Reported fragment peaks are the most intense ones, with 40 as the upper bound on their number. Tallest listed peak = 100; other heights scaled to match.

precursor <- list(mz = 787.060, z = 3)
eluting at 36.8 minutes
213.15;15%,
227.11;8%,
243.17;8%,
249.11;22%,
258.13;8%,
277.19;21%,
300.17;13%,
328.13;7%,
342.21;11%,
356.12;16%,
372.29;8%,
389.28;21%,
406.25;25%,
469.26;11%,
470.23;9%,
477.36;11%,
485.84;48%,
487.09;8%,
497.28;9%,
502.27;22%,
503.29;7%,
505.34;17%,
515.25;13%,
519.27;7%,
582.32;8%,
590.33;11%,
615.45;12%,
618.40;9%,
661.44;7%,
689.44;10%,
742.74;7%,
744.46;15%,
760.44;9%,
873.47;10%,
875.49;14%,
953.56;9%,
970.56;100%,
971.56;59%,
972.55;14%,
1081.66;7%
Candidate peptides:
1. YLEVLAADPDSSQPEEILNQK: 99%
Modified residues: none
Elemental formula: C103H163N25O38
Calculated monoisotopic mass: 2358.1591 Da
Share of listed intensity explained: 74%
Bond coverage: 13 of 20
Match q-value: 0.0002
Interpreted peaks:
- 249.11: a2+
- 258.13: y2-NH3+
- 277.19: b2+
- 372.29: y3-NH3+
- 389.28: y3+
- 406.25: b3+
- 477.36: a4+
- 485.84: y8++
- 502.27: y4+
- 503.29: y4+ iso1
- 505.34: b4+
- 615.45: y5+
- 618.40: b5+
- 661.44: a6+
- 689.44: b6+
- 742.74: y13++
- 744.46: y6+
- 760.44: b7+
- 873.47: y7+
- 875.49: b8+
- 953.56: y8-NH3+
- 970.56: y8+
- 971.56: y8+ iso1
- 1081.66: y9-NH3+

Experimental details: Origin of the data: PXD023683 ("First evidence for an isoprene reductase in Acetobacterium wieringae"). Sample conditions: organism: enrichment culture (Acetobacterium wieringae and Comamonas sp.); material: cells; medium: H2/bicarbonate minimal medium; treatment: no isoprene; time: 10 days. The digestion used trypsin. Precursors were fragmented using HCD; instrument: Orbitrap Fusion Lumos. Low-resolution MS/MS; allow 0.5 m/z on fragment masses.